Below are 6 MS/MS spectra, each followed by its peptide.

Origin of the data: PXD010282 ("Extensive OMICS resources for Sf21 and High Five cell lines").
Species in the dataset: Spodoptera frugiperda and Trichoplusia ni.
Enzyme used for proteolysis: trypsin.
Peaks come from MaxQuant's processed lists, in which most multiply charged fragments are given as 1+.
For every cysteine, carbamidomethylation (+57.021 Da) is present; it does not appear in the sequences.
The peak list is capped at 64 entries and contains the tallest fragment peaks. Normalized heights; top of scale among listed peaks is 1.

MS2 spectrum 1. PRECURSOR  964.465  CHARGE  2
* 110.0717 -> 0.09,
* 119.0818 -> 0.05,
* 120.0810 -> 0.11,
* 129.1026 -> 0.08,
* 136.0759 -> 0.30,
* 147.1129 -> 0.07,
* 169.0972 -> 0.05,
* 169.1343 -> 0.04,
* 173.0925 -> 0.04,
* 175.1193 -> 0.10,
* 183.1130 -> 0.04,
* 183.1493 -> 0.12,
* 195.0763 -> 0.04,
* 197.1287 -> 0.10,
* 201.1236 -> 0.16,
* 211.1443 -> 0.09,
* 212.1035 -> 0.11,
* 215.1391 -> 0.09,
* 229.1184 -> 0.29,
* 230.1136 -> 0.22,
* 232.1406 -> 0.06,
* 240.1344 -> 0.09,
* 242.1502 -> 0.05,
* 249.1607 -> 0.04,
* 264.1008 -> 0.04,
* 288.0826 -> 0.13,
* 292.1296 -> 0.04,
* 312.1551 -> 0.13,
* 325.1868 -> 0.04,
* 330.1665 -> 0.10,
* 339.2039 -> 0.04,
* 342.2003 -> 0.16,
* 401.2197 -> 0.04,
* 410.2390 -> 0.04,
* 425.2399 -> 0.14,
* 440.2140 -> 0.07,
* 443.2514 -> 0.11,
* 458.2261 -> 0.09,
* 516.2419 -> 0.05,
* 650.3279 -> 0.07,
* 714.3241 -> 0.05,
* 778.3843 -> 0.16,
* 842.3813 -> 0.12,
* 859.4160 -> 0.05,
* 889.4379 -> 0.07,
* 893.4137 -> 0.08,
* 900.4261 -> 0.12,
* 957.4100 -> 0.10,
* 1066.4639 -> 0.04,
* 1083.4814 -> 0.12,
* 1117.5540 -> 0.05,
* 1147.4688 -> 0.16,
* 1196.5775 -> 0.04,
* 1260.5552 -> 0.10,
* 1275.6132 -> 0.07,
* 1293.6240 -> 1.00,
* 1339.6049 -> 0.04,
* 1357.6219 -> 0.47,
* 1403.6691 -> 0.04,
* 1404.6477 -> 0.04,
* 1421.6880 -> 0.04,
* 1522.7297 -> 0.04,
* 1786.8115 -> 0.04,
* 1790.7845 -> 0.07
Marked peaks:
* 175.1193 = y1
* 232.1406 = y2
* 714.3241 = y6
* 842.3813 = y7
* 957.4100 = y8
* 1357.6219 = y11
* 229.1184 = b2
* 342.2003 = b3
* 443.2514 = b4
* 650.3279 = y6-CH4SO
* 778.3843 = y7-CH4SO
* 893.4137 = y8-CH4SO
* 1083.4814 = y9-CH4SO
* 1196.5775 = y10-CH4SO
* 1293.6240 = y11-CH4SO
* 1339.6049 = y11-H2O
* 1421.6880 = y12-CH4SO
* 1522.7297 = y13-CH4SO
* 425.2399 = b4-H2O
* 201.1236 = a2
* 312.1551 = internal DIT-H2O
* 330.1665 = internal DIT
* 339.2039 = internal QPL
* 401.2197 = internal PLW[Trp->Kynurenin]
* 458.2261 = internal DITQ
* 516.2419 = internal PLW[Trp->Kynurenin]D
* 120.0810 = imm. F
Candidates, best first:
- IDITQPLW[Trp->Kynurenin]DQSTFM[Oxidation]GR, 90%

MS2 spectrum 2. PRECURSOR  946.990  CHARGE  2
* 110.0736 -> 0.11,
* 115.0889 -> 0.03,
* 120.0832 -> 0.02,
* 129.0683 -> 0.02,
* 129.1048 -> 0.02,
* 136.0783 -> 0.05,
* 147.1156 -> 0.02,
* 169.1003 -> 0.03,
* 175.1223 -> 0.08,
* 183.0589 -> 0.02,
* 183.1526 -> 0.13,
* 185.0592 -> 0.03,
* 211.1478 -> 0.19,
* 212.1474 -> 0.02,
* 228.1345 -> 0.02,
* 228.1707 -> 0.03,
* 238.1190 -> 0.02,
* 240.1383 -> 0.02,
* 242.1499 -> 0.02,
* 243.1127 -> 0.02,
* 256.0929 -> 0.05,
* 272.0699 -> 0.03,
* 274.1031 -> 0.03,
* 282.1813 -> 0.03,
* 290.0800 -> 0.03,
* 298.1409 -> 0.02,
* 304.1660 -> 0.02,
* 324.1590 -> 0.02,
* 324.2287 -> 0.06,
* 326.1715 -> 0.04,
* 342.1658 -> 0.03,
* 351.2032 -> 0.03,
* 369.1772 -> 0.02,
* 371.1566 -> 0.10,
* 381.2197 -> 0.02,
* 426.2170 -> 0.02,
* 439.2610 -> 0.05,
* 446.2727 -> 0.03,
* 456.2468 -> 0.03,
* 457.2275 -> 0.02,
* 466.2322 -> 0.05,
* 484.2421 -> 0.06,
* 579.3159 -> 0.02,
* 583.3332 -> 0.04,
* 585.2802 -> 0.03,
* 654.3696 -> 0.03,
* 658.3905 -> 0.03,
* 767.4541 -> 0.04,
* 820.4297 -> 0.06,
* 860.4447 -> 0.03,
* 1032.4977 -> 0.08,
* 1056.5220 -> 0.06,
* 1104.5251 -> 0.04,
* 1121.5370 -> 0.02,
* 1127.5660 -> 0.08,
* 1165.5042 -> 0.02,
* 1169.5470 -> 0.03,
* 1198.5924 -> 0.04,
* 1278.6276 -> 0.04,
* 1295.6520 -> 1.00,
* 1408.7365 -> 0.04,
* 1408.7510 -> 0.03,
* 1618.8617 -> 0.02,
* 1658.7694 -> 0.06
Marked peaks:
* 175.1223 = y1
* 446.2727 = y4
* 583.3332 = y5
* 654.3696 = y6
* 767.4541 = y7
* 1056.5220 = y9
* 1127.5660 = y10
* 1198.5924 = y11
* 1295.6520 = y12
* 1408.7365 = y13
* 1618.8617 = y15
* 274.1031 = b3
* 371.1566 = b4
* 484.2421 = b5
* 1278.6276 = y12-NH3
* 185.0592 = b2-H2O
* 256.0929 = b3-H2O
* 466.2322 = b5-H2O
* 579.3159 = b6-H2O
* 456.2468 = a5
* 272.0699 = internal CE-H2O
* 282.1813 = internal APL
* 290.0800 = internal CE
* 324.2287 = internal PLL
* 110.0736 = imm. H
Candidates, best first:
- DSAPLLPAACELAHATVR at M+1, 99%

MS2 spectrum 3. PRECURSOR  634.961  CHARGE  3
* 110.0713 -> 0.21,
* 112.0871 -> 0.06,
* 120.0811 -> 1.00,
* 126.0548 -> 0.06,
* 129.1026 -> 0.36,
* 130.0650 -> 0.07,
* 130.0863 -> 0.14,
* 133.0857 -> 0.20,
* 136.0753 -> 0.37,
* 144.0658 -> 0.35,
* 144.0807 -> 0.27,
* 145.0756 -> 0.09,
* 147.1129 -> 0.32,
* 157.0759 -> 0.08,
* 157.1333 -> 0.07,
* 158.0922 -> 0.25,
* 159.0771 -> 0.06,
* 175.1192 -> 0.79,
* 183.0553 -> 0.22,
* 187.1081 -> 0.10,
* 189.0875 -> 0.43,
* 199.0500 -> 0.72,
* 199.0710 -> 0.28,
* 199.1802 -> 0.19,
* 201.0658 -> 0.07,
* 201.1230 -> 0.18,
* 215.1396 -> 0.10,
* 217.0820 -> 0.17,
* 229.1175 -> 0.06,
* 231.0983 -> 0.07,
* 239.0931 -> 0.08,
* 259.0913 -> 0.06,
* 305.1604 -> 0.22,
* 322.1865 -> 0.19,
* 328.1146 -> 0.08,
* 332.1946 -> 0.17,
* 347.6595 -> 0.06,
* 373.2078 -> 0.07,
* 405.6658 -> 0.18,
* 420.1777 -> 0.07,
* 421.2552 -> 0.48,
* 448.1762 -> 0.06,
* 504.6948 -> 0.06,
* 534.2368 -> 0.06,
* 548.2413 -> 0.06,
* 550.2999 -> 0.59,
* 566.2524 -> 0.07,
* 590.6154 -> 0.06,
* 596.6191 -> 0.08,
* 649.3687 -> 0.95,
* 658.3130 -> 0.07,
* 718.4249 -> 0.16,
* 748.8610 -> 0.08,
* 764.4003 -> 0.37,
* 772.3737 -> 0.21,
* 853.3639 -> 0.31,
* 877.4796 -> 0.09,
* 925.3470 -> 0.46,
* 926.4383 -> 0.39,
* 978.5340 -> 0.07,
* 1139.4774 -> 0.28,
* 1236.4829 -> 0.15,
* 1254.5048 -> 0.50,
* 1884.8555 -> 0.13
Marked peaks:
* 175.1192 = y1
* 322.1865 = y2
* 421.2552 = y3
* 550.2999 = y4
* 649.3687 = y5
* 764.4003 = y6
* 877.4796 = y7
* 978.5340 = y8
* 566.2524 = y9++
* 658.3130 = y11++
* 596.6191 = y15+++
* 217.0820 = b2
* 772.3737 = b7
* 925.3470 = b8
* 1139.4774 = b10
* 1254.5048 = b11
* 158.0922 = y1-NH3
* 305.1604 = y2-NH3
* 199.0710 = b2-H2O
* 328.1146 = b3-H2O
* 1236.4829 = b11-H2O
* 189.0875 = a2
* 201.1230 = internal LD-CO
* 215.1396 = internal TL
* 229.1175 = internal LD
* 231.0983 = internal TE
* 259.0913 = internal EE
* 112.0871 = imm. R-NH3
* 120.0811 = imm. F
Candidates, best first:
- DTEEILADTLDVEVFR with a calcium ion in place of two protons (+37.947 Da) (unlocalised), 90%

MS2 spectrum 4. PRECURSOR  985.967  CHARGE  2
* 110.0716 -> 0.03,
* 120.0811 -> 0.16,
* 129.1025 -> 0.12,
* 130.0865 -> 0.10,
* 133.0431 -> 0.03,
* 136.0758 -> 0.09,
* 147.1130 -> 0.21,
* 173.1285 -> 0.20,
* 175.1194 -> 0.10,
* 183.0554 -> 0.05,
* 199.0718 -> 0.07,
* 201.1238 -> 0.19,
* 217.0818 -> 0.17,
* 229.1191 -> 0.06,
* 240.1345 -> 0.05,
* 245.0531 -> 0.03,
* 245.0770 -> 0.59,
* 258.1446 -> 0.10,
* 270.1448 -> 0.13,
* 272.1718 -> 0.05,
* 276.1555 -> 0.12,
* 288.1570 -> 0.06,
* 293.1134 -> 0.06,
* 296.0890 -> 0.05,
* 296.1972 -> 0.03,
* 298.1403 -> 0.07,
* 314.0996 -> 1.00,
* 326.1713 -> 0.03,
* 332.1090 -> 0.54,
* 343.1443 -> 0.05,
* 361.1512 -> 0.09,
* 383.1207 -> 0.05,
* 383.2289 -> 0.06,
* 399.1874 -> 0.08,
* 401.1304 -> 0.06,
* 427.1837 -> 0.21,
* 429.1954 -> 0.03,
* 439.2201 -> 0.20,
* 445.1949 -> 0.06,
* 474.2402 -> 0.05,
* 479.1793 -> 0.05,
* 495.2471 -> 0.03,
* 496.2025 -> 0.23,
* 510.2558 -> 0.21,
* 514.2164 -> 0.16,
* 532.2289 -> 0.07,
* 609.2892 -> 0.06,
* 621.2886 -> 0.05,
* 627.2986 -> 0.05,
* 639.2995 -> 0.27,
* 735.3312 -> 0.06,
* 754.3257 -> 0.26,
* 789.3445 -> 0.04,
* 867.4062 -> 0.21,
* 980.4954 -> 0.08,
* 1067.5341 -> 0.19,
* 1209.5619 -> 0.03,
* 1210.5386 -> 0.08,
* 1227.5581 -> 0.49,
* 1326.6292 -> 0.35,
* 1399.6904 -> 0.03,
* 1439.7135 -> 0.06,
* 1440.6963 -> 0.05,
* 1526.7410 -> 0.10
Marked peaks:
* 147.1130 = y1
* 276.1555 = y2
* 439.2201 = y3
* 510.2558 = y4
* 639.2995 = y5
* 754.3257 = y6
* 867.4062 = y7
* 980.4954 = y8
* 1067.5341 = y9
* 1227.5581 = y10
* 1326.6292 = y11
* 1439.7135 = y12
* 1526.7410 = y13
* 245.0770 = b2
* 332.1090 = b3
* 445.1949 = b4
* 532.2289 = b5
* 129.1025 = y1-H2O
* 130.0865 = y1-NH3
* 258.1446 = y2-H2O
* 621.2886 = y5-H2O
* 1210.5386 = y10-NH3
* 314.0996 = b3-H2O
* 427.1837 = b4-H2O
* 514.2164 = b5-H2O
* 627.2986 = b6-H2O
* 217.0818 = a2
* 173.1285 = internal SI-CO
* 201.1238 = internal SI
* 229.1191 = internal LD
* 270.1448 = internal SIS-H2O
* 288.1570 = internal SIS
* 293.1134 = internal YE
* 429.1954 = internal LDEA
* 474.2402 = internal CSLL
* 479.1793 = internal DEAY
* 133.0431 = imm. C(cam)
* 136.0758 = imm. Y
Candidates, best first:
- DESISLVCSLLDEAYEK, 99%

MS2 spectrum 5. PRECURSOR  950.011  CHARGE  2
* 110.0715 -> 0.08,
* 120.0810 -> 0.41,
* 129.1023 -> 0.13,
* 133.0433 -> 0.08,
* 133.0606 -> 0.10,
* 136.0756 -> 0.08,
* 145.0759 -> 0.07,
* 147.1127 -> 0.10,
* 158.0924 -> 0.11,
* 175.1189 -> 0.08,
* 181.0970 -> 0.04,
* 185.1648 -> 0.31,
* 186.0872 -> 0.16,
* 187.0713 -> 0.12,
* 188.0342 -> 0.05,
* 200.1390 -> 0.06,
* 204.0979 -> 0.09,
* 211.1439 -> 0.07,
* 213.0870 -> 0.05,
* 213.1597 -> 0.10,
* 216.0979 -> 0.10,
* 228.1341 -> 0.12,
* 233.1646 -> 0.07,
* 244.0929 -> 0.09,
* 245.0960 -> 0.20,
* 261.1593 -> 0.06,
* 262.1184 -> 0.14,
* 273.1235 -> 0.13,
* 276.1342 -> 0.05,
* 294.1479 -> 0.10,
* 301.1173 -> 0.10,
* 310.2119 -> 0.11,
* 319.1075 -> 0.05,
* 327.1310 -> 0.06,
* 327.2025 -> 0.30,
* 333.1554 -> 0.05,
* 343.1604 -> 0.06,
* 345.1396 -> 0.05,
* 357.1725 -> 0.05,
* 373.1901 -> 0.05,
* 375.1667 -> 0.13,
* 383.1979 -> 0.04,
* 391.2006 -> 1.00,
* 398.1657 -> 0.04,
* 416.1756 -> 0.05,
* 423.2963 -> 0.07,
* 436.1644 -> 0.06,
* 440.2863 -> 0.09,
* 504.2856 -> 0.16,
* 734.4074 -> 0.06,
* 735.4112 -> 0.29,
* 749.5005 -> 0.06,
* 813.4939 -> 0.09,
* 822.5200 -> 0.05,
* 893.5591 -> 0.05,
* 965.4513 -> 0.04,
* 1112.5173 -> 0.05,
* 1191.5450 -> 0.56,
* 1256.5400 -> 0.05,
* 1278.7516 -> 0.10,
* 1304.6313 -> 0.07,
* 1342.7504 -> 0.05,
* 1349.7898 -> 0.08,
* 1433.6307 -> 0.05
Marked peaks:
* 147.1127 = y1
* 294.1479 = y2
* 391.2006 = y3
* 504.2856 = y4
* 813.4939 = y7
* 213.1597 = b2
* 327.2025 = b4
* 129.1023 = y1-H2O
* 373.1901 = y3-H2O
* 440.2863 = y4-CH4SO
* 185.1648 = a2
* 228.1341 = internal IGG
* 244.0929 = internal GGE
* 310.2119 = internal PLV
* 345.1396 = internal GGET
* 423.2963 = internal LPLV
Candidates, best first:
- VIGGETATEDLPLVIPM[Oxidation]K, 90%

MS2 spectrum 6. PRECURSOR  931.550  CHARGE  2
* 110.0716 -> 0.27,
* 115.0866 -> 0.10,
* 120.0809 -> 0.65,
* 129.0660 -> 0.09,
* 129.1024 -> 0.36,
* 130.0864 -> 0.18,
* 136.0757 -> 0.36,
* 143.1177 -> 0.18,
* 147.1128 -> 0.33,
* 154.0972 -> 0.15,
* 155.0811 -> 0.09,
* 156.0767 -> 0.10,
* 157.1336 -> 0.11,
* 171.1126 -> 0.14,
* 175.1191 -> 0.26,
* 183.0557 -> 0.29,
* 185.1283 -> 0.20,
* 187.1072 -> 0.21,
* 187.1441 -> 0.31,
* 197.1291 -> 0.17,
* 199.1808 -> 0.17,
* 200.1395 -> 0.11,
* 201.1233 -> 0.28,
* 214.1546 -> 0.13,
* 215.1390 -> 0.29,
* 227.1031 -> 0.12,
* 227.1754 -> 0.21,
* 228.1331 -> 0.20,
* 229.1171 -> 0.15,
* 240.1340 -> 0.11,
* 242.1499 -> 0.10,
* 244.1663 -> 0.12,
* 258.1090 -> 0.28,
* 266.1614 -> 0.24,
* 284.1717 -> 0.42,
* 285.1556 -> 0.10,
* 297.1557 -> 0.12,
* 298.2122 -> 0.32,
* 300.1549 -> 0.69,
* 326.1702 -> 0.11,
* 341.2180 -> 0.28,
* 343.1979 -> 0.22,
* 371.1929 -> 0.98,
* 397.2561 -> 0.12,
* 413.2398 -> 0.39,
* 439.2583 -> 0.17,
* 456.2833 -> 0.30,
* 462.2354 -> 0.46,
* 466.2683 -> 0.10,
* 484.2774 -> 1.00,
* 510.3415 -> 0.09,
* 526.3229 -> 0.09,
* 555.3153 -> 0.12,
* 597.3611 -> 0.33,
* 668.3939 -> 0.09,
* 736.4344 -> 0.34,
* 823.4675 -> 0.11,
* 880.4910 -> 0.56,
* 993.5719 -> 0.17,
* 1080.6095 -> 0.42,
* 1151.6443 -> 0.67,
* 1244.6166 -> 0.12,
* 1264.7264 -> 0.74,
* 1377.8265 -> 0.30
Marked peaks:
* 147.1128 = y1
* 284.1717 = y2
* 397.2561 = y3
* 510.3415 = y4
* 736.4344 = y6
* 823.4675 = y7
* 880.4910 = y8
* 993.5719 = y9
* 1080.6095 = y10
* 1151.6443 = y11
* 1264.7264 = y12
* 185.1283 = b2
* 300.1549 = b3
* 371.1929 = b4
* 484.2774 = b5
* 597.3611 = b6
* 129.1024 = y1-H2O
* 130.0864 = y1-NH3
* 266.1614 = y2-H2O
* 466.2683 = b5-H2O
* 157.1336 = a2
* 343.1979 = a4
* 456.2833 = a5
* 143.1177 = internal LG-CO
* 171.1126 = internal LG
* 199.1808 = internal LI-CO
* 201.1233 = internal SL
* 227.1031 = internal PE
* 227.1754 = internal LI
* 258.1090 = internal ADA
* 298.2122 = internal ALI
* 413.2398 = internal DALI
* 110.0716 = imm. H
Candidates, best first:
- IADALIIASLGSPELLHK at M+1, 90%